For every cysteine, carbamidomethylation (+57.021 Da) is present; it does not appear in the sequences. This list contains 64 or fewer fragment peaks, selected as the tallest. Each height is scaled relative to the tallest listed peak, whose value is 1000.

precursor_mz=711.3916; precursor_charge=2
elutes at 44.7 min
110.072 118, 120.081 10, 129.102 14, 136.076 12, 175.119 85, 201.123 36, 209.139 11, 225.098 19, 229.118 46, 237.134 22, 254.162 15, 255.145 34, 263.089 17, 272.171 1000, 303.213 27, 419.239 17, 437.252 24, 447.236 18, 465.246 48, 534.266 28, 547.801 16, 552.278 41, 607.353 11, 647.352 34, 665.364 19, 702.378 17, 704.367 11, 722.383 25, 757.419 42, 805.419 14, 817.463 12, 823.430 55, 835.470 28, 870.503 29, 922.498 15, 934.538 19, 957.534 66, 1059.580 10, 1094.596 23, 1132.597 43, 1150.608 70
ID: EVVHSLGLVTDPR
Estimated confidence: 99%
Molecular formula: C62H104N18O20; Mass error: +0.9 ppm; Explained intensity: 90%; Backbone bonds with an ion: 10 of 12; Organism: Myxococcus xanthus; Precursor neutral mass: 1420.769 Da; Order not shown by the fragments: E1-V2, T10-D11
Ions assigned: 175.119 [y1 +R], 272.171 [y2 +P], 757.419 [y7], 870.503 [y8 +L], 957.534 [y9 +S], 1094.596 [y10 +H], 547.801 [y10²⁺], 229.118 [b2 +EV], 465.246 [b4 +VH], 552.278 [b5 +S], 665.364 [b6 +L], 722.383 [b7 +G], 835.470 [b8 +L], 934.538 [b9 +V], 1150.608 [b11 +TD], 254.162 [y2-H2O], 255.145 [y2-NH3], 447.236 [b4-H2O], 534.266 [b5-H2O], 647.352 [b6-H2O], 704.367 [b7-H2O], 817.463 [b8-H2O], 1132.597 [b11-H2O], 201.123 [a2], 437.252 [a4], 209.139 [int(VH-CO)], 225.098 [int(HS)], 237.134 [int(VH)], 110.072 [H immonium]

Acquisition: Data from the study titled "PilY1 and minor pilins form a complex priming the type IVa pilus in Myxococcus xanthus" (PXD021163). Sample from Myxococcus xanthus DK 1622. Experimental condition: strain: DK1622 derivative. Proteins were digested with trypsin. The instrument was Q Exactive.